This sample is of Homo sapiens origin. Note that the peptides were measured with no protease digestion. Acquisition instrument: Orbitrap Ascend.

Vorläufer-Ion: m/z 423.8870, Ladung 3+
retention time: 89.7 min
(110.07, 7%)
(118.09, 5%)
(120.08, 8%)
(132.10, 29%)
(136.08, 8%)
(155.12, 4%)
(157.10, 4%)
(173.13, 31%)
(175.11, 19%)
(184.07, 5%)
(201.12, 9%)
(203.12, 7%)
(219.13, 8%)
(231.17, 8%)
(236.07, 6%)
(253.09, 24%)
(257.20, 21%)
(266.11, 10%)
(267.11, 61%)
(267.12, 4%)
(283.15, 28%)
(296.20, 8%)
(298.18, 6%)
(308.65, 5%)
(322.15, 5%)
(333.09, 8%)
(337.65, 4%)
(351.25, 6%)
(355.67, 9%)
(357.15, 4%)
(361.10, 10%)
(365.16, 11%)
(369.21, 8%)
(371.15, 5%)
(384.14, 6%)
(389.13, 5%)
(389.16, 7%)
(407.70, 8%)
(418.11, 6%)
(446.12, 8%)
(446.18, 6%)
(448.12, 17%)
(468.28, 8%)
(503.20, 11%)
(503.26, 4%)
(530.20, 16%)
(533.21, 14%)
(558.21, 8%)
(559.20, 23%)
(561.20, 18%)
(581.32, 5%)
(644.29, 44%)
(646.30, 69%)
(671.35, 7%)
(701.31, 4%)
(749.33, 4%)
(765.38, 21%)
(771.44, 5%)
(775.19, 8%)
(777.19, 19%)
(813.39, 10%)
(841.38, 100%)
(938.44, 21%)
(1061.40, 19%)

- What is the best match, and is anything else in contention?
  #1 DHMLRGMPLSL | 99%

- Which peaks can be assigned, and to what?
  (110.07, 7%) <immonium H>
(118.09, 5%) <unassigned>
(120.08, 8%) <unassigned>
(132.10, 29%) <y1>
(136.08, 8%) <unassigned>
(155.12, 4%) <unassigned>
(157.10, 4%) <unassigned>
(173.13, 31%) <unassigned>
(175.11, 19%) <unassigned>
(184.07, 5%) <unassigned>
(201.12, 9%) <y2-H2O>
(203.12, 7%) <unassigned>
(219.13, 8%) <y2>
(231.17, 8%) <unassigned>
(236.07, 6%) <unassigned>
(253.09, 24%) <b2>
(257.20, 21%) <unassigned>
(266.11, 10%) <unassigned>
(267.11, 61%) <unassigned>
(267.12, 4%) <unassigned>
(283.15, 28%) <unassigned>
(296.20, 8%) <unassigned>
(298.18, 6%) <internal PLS>
(308.65, 5%) <unassigned>
(322.15, 5%) <unassigned>
(333.09, 8%) <unassigned>
(337.65, 4%) <unassigned>
(351.25, 6%) <unassigned>
(355.67, 9%) <b6++>
(357.15, 4%) <unassigned>
(361.10, 10%) <unassigned>
(365.16, 11%) <unassigned>
(369.21, 8%) <unassigned>
(371.15, 5%) <unassigned>
(384.14, 6%) <b3>
(389.13, 5%) <unassigned>
(389.16, 7%) <unassigned>
(407.70, 8%) <unassigned>
(418.11, 6%) <unassigned>
(446.12, 8%) <unassigned>
(446.18, 6%) <unassigned>
(448.12, 17%) <unassigned>
(468.28, 8%) <unassigned>
(503.20, 11%) <unassigned>
(503.26, 4%) <unassigned>
(530.20, 16%) <unassigned>
(533.21, 14%) <unassigned>
(558.21, 8%) <unassigned>
(559.20, 23%) <unassigned>
(561.20, 18%) <unassigned>
(581.32, 5%) <unassigned>
(644.29, 44%) <unassigned>
(646.30, 69%) <unassigned>
(671.35, 7%) <unassigned>
(701.31, 4%) <unassigned>
(749.33, 4%) <unassigned>
(765.38, 21%) <unassigned>
(771.44, 5%) <unassigned>
(775.19, 8%) <unassigned>
(777.19, 19%) <unassigned>
(813.39, 10%) <a7>
(841.38, 100%) <b7>
(938.44, 21%) <b8>
(1061.40, 19%) <unassigned>

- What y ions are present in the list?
  y1 and y2.

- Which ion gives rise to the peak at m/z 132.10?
  Ion y1 is the peak at m/z 132.10: the last residue (L), charge 1+.

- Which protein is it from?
  Transmembrane channel-like protein 6 (TMC6, Q7Z403), residues 162 to 172.

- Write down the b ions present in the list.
  b2, b3, b6, b7 and b8.